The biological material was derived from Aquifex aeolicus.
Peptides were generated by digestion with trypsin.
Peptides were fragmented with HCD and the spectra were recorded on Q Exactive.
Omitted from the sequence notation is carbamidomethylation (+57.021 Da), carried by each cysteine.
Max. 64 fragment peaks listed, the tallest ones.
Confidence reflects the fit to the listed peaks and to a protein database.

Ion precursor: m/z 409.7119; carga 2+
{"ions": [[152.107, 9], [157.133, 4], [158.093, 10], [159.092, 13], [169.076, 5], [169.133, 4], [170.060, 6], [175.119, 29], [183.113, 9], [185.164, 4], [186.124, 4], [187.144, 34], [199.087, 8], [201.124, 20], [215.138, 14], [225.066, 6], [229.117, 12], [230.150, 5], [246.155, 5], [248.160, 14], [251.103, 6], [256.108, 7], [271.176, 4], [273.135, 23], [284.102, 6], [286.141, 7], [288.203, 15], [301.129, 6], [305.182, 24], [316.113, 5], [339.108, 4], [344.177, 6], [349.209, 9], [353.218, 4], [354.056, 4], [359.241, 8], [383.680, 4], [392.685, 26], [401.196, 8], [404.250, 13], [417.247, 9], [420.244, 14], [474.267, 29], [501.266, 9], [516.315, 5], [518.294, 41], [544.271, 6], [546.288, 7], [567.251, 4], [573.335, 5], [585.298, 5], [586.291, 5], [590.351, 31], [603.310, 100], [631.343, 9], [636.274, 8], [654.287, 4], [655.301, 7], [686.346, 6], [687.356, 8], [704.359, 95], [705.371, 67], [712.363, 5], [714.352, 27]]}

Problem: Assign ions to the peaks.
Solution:
y2: 248.160
y3: 305.182
y4: 404.250
y5: 518.294
b2: 301.129
y2-H2O: 230.150
y5-NH3: 501.266
y6-NH3++: 344.177
b2-NH3: 284.102
a2: 273.135
precursor-NH3++: 401.196
W immonium: 159.092

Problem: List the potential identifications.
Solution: NWNVGTK (prob. 0.99)

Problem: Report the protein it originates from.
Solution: Succinyl-CoA ligase alpha subunit (sucD1, O67729), residues 24 to 30.

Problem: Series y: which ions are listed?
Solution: y2, y3, y4 and y5.